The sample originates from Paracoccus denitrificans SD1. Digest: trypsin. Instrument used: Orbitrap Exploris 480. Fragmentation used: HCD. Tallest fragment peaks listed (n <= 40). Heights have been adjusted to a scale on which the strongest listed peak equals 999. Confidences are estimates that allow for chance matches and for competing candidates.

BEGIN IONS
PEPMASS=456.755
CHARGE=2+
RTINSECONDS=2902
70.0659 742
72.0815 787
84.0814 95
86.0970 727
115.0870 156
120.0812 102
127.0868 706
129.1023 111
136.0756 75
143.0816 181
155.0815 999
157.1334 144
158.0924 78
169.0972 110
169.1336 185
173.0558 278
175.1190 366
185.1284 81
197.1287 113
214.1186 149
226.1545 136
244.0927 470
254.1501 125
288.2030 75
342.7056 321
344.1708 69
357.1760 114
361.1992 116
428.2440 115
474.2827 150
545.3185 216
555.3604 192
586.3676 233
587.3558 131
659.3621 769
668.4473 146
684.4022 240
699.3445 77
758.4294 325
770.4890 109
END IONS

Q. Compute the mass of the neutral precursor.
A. Taking the proton mass 1.00728 off the m/z and then multiplying by 2 gives 911.495 Da.

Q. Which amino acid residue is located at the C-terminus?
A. R (arginine).

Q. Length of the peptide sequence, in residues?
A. 8 residues long.

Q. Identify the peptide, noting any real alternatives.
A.
#1 GPVNALWR, very high

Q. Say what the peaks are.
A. 175.1190: y1, 361.1992: y2, 474.2827: y3, 545.3185: y4, 659.3621: y5, 758.4294: y6, 428.2440: y7++, 155.0815: b2, 254.1501: b3, 158.0924: y1-NH3, 344.1708: y2-NH3, 127.0868: a2, 226.1545: a3, 157.1334: internal-AL-CO, 169.1336: internal-PV-CO, 185.1284: internal-AL, 197.1287: internal-PV, 214.1186: internal-VN, 70.0659: imm. P, 72.0815: imm. V, 86.0970: imm. L/I
Probable co-eluting peptide: DGALVPALR, charge 2, m/z 456.27; its peaks: 173.0558: b2, 244.0927: b3, 288.2030: y2, 357.1760: b4, 555.3604: y5, 668.4473: y6